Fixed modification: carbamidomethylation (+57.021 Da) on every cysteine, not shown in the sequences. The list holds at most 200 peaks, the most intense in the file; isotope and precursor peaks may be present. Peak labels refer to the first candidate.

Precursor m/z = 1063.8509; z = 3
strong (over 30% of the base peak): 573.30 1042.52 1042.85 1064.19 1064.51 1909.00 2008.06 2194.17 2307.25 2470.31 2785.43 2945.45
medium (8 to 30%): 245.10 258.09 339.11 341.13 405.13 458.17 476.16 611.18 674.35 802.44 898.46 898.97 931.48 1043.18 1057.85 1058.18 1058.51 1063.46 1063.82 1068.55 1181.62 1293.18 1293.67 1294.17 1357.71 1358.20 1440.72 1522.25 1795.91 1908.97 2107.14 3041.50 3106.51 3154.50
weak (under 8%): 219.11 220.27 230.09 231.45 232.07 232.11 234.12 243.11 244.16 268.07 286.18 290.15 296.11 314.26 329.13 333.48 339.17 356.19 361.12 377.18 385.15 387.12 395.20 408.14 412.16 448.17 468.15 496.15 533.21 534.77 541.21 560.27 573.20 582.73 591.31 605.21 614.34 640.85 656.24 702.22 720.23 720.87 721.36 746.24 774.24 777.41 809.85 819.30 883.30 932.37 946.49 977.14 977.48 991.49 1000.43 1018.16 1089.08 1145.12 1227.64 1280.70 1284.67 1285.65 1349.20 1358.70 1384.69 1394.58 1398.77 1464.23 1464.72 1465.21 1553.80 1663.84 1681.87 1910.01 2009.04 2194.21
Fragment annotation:
290.15	y2
377.18	y3
573.30	y5
674.35	y6
802.44	y7
931.48	y8
1068.55	y9
534.77	y9++
1181.62	y10
591.31	y10++
1280.70	y11
640.85	y11++
1440.72	y12
720.87	y12++
1553.80	y13
777.41	y13++
1681.87	y14
1795.91	y15
898.46	y15++
1909.00	y16
2008.06	y17
2107.14	y18
2194.17	y19
2307.25	y20
2470.31	y21
1293.18	y22++
1357.71	y23++
2785.43	y24
2945.45	y25
245.10	b2
405.13	b3
476.16	b4
605.21	b5
720.23	b6
883.30	b7
1663.84	y14-H2O
946.49	y16-NH3++
1089.08	y19-NH3++
1145.12	y20-H2O++
1284.67	y22-NH3++
1349.20	y23-NH3++
1384.69	y24-NH3++
1464.23	y25-H2O++
341.13	b3-CH4SO
387.12	b3-H2O
412.16	b4-CH4SO
541.21	b5-CH4SO
656.24	b6-CH4SO
702.22	b6-H2O
819.30	b7-CH4SO
448.17	a4
1042.52	precursor-CH4SO+++
1057.85	precursor-H2O+++
230.09	int(PC-CO)
232.07	int(CA)
243.11	int(NQ)
258.09	int(PC)
286.18	int(SVV)
329.13	int(PCA)
356.19	int(LNQ)
361.12	int(CAE)
395.20	int(HEK)
408.14	int(EDY)
458.17	int(PCAE)
573.20	int(PCAED)
1042.85	precursor-CH4SO+++ M+1
1043.18	precursor-CH4SO+++ M+2
1058.18	precursor-H2O+++ M+1
1058.51	precursor-H2O+++ M+2
1293.67	y22++ M+1
1294.17	y22++ M+2
1358.20	y23++ M+1
1358.70	y23++ M+2
1910.01	y16 M+1
Best match: M(ox)PCAEDYLSVVLNQLCVLHEKTPVSDR - 0.98
PTMs: oxidation on M1; Molecular formula: C136H221N37O45S3; Calculated monoisotopic mass: 3188.5304 Da; Explained intensity: 78%; Bond coverage: 23 of 26; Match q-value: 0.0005; Protein match: Albumin (ALB, P02768); Protein positions: 470-496; Organism: Homo sapiens; Precursor neutral mass: 3188.531 Da

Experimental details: The sample under study is from Homo sapiens. The sample: material: cerebrospinal fluid. Digestion was done with trypsin. Measurements were performed with Q Exactive as the instrument. Note that fragments of known charge are reported as if singly charged.